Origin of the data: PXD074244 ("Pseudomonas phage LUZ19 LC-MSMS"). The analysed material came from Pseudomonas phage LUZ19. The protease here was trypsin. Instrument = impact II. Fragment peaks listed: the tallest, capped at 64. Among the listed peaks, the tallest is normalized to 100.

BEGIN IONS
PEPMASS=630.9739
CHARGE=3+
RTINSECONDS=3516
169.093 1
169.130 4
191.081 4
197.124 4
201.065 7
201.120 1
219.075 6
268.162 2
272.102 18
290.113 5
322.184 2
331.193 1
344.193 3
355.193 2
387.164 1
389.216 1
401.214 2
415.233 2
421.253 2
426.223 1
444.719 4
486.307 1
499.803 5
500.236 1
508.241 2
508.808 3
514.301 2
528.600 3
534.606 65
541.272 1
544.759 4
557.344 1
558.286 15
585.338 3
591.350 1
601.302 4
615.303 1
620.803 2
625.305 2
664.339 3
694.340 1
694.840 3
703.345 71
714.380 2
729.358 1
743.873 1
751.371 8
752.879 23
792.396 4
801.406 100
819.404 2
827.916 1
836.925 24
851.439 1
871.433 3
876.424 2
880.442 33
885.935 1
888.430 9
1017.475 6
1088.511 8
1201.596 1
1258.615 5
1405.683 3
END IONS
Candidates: {"MSAPVFGLAEHSNEVFR": 0.99}
Theoretical neutral mass: 1889.9094 Da; Share of listed intensity explained: 83%; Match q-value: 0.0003; Protein match: Internal virion protein (gp37, A9J7C5); Species: Pseudomonas phage; Residues whose order the peaks leave open: N13-E14, F16-R17
Peak identities:
801.406 y14(2+)
703.345 y12(2+)
534.606 y14(3+)
880.442 y16(2+)
836.925 y15(2+)
752.879 y13(2+)
558.286 y15(3+)
888.430 y7
1088.511 y9
751.371 y6
1017.475 y8
1258.615 y11
290.113 b3
544.759 y9(2+)
601.302 y10(2+)
792.396 y14-H2O(2+)
444.719 y7(2+)
344.193 PVF internal
871.433 y16-H2O(2+)
1405.683 y12
664.339 y5
585.338 PVFGLA internal
625.305 p-NH3(3+)
401.214 PVFG internal
514.301 PVFGL internal
421.253 y3
322.184 y2
620.803 y11-H2O(2+)
415.233 APVF internal
827.916 y15-H2O(2+)
1201.596 y10
387.164 b4
694.340 y12-H2O(2+)
500.236 y8-H2O(2+)
743.873 y13-H2O(2+)
389.216 FGLA internal